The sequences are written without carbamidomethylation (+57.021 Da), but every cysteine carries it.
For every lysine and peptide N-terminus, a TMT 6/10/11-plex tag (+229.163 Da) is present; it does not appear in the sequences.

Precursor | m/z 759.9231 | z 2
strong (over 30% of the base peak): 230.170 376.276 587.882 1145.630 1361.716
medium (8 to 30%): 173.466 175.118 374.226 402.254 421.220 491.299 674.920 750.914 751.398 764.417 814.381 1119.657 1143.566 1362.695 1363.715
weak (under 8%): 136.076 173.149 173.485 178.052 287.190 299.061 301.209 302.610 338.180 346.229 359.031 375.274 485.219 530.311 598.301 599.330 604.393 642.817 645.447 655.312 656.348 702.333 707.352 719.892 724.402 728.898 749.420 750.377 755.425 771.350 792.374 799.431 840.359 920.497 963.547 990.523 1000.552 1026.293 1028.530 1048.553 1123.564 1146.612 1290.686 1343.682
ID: GSPGAGVCIDK (0.99)
Mods: only the fixed ones
Calculated monoisotopic mass: 1517.8278 Da
Explained intensity: 47%
Bonds covered: 9 of 10
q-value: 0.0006
Residues whose order the peaks leave open: G4-A5
Peak annotations:
376.276 y1
491.299 y2
604.393 y3
764.417 y4
920.497 y6
1048.553 y8
1145.630 y9
287.190 b1
374.226 b2
599.330 b5
656.348 b6
755.425 b7
1028.530 b9
1143.566 b10
346.229 a2
750.914 prec-H2O 2+
751.398 prec-NH3 2+
230.170 whole tag

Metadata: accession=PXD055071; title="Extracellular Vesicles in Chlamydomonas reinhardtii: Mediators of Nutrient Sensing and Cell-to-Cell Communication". The sample material stems from Chlamydomonas reinhardtii. Sample details: material: extracellular vesicles from culture medium. Digestion enzyme: trypsin. Recorded with HCD fragmentation (instrument: Orbitrap Fusion).